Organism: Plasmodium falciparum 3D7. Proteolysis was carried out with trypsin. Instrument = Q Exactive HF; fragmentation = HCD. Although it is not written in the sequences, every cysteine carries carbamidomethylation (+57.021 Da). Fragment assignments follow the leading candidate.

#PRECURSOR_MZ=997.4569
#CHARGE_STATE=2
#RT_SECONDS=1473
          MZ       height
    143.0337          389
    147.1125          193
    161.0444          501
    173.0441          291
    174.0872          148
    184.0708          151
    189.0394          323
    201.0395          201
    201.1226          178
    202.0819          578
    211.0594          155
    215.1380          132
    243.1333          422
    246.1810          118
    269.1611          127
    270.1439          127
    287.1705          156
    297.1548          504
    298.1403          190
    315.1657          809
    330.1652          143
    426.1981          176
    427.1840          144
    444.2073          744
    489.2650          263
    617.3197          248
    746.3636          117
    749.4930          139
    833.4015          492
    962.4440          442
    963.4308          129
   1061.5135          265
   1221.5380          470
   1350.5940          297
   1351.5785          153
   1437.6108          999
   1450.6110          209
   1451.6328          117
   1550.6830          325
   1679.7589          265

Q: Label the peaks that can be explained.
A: 147.11 -> y1 +K; 246.18 -> y2 +V; 489.27 -> y4 +NE; 617.32 -> y5 +Q; 746.36 -> y6 +E; 833.40 -> y7 +S; 962.44 -> y8 +E; 1061.51 -> y9 +V; 1221.54 -> y10 +C; 1350.59 -> y11 +E; 1437.61 -> y12 +S; 1550.68 -> y13 +I; 1679.76 -> y14 +E; 202.08 -> b2 +NS; 315.17 -> b3 +I; 444.21 -> b4 +E; 184.07 -> b2-H2O; 297.15 -> b3-H2O; 298.14 -> b3-NH3; 426.20 -> b4-H2O; 427.18 -> b4-NH3; 174.09 -> a2; 287.17 -> a3; 201.12 -> SI internal; 215.14 -> IE-CO internal; 243.13 -> IE internal; 330.17 -> SIE internal

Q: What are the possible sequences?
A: NSIEISECVESEQNEVK
Assignment confidence: very strong

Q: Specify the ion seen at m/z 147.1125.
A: m/z 147.1125 is assigned as y1, that is, the last residue (K), charge 1+.

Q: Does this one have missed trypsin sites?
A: No missed cleavages.

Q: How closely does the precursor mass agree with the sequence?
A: We calculate m/z 997.4546, so the error is +2.3 ppm.